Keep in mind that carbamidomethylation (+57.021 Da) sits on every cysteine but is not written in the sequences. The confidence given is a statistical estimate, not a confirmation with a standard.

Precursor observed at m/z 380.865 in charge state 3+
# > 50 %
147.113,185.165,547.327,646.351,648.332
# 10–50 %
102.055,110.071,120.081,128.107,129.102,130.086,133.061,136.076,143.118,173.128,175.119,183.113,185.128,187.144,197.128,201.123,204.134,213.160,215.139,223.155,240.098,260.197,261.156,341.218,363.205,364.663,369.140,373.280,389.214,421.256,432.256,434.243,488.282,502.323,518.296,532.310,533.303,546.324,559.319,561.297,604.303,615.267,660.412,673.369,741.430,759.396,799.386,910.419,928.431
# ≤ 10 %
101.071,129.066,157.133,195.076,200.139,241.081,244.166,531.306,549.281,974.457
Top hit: LVEAINHCGK (confidence 0.98)
PTMs: only the fixed ones | Calculated mass: 1139.5757 Da | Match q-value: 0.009 | Order not shown by the fragments: L1-V2, A4-I5, N6-H7
Assignments: 185.165 a2, 147.113 y1, 129.102 y1-18, 110.071 immonium H, 130.086 y1-17, 213.160 b2, 102.055 immonium E, 204.134 y2, 910.419 y8-18, 928.431 y8, 799.386 y7, 615.267 y5, 389.214 b7(2+)

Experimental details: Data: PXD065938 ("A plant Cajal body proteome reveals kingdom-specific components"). The material is from Nicotiana benthamiana. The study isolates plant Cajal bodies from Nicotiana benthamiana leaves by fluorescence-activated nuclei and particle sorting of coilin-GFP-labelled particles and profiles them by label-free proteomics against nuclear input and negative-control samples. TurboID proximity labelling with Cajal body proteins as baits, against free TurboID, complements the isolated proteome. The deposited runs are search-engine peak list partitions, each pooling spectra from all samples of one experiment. Proteolysis was carried out with trypsin. The peak lists were processed by MaxQuant, which moves fragments of known charge to their 1+ m/z.